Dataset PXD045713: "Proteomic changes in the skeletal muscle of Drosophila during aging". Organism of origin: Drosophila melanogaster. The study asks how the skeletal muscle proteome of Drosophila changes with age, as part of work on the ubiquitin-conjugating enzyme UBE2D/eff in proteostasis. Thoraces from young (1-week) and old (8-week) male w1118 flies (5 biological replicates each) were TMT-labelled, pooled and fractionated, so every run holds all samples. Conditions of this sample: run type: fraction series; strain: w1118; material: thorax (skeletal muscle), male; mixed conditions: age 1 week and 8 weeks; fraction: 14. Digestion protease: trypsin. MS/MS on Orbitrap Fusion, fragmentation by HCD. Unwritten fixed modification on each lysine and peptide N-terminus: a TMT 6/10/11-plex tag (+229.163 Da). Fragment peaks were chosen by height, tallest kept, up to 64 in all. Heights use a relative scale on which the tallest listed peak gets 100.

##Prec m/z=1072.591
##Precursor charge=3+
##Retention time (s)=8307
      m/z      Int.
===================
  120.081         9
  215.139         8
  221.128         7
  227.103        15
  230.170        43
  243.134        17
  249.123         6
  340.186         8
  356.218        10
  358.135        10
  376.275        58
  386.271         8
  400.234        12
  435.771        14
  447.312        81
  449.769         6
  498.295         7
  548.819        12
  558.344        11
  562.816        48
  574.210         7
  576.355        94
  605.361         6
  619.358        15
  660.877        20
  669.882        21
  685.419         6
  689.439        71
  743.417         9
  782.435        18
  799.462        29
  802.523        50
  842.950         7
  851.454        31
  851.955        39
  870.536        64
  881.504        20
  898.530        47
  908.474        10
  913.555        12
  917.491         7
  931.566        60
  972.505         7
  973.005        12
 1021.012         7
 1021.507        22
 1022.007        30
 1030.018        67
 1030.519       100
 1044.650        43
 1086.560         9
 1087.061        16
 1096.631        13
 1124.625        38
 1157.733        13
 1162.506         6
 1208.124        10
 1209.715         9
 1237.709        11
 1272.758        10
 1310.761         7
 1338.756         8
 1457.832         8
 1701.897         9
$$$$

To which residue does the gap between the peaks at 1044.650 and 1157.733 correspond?
The distance between the peaks is 113.083, which fits the residue mass of leucine or isoleucine (L/I), 113.084.

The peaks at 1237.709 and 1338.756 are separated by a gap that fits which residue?
For a gap of 101.047, the match is threonine (T), with residue mass 101.048.

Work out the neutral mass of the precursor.
The m/z less the proton mass (1.00728), all multiplied by 3, is 3214.751 Da.

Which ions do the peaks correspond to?
m/z 376.275: y1 +K
m/z 447.312: y2 +A
m/z 576.355: y3 +E
m/z 689.439: y4 +I
m/z 802.523: y5 +L
m/z 931.566: y6 +E
m/z 1044.650: y7 +I
m/z 1157.733: y8 +I
m/z 1272.758: y9 +D
m/z 386.271: b1 +R
m/z 685.419: b4 +EGL
m/z 799.462: b5 +N
m/z 400.234: b5(2+)
m/z 898.530: b6 +V
m/z 449.769: b6(2+)
m/z 498.295: b7(2+) +P
m/z 1124.625: b8 +E
m/z 562.816: b8(2+)
m/z 1237.709: b9 +I
m/z 619.358: b9(2+)
m/z 1338.756: b10 +T
m/z 669.882: b10(2+)
m/z 743.417: b11(2+) +F
m/z 1701.897: b13 +TD
m/z 851.454: b13(2+)
m/z 908.474: b14(2+) +N
m/z 972.505: b15(2+) +Q
m/z 1030.018: b16(2+) +D
m/z 1086.560: b17(2+) +I
m/z 558.344: y3-18
m/z 913.555: y6-18
m/z 782.435: b5-17
m/z 881.504: b6-17
m/z 660.877: b10-18(2+)
m/z 1021.012: b16-18(2+)
m/z 1021.507: b16-17(2+)
m/z 870.536: a6
m/z 1096.631: a8
m/z 1209.715: a9
m/z 1310.761: a10
m/z 215.139: internal IT
m/z 221.128: internal TF-28
m/z 227.103: internal PE
m/z 243.134: internal EI
m/z 249.123: internal TF
m/z 340.186: internal PEI
m/z 356.218: internal IIE
m/z 358.135: internal DNQ
m/z 120.081: immonium F
m/z 230.170: cleaved tag
m/z 851.955: b13(2+)+i
m/z 973.005: b15(2+)+i
m/z 1022.007: b16-17(2+)+i
m/z 1030.519: b16(2+)+i
m/z 1087.061: b17(2+)+i

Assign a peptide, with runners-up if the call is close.
* REGLNVPEITFTDNQDIIELIEAK, 99%

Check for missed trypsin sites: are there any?
1 missed: after R1.

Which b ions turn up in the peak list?
b1, b4, b5, b6, b7, b8, b9, b10, b11, b13, b14, b15, b16 and b17.

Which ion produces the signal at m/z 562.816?
m/z 562.816 represents b8(2+), namely the first 8 residues (REGLNVPE), charge 2+.